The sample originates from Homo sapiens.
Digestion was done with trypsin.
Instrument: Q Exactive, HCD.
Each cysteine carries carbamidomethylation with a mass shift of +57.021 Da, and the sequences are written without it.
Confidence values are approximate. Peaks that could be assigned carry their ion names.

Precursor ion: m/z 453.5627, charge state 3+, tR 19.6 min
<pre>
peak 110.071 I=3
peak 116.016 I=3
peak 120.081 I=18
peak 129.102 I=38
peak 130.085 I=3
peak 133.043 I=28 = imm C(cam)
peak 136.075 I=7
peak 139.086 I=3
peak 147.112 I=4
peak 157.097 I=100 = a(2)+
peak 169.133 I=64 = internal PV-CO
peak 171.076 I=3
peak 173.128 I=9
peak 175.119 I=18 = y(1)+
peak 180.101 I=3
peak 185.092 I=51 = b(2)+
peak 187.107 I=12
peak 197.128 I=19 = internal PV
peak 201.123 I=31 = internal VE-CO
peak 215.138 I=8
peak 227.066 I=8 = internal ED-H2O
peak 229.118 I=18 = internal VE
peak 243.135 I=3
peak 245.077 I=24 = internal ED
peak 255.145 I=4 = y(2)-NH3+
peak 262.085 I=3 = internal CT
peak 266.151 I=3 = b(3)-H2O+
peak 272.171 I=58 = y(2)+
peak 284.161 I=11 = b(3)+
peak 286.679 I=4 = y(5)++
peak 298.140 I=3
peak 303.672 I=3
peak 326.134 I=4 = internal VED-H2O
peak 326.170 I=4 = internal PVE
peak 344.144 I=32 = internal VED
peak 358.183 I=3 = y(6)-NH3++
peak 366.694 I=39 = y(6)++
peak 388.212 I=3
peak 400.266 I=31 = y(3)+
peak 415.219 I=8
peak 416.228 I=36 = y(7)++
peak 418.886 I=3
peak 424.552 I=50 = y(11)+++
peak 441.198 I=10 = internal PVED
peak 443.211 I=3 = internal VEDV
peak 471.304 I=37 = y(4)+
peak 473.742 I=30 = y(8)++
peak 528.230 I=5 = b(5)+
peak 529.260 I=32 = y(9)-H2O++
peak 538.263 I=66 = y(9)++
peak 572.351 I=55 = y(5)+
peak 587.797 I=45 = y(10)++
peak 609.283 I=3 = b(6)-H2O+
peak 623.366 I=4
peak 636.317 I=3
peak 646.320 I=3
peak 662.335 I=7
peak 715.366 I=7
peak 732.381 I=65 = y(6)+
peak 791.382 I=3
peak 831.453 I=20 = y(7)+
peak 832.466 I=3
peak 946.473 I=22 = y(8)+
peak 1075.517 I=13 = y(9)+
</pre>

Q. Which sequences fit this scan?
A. SPVEDVCTAKPR, 0.99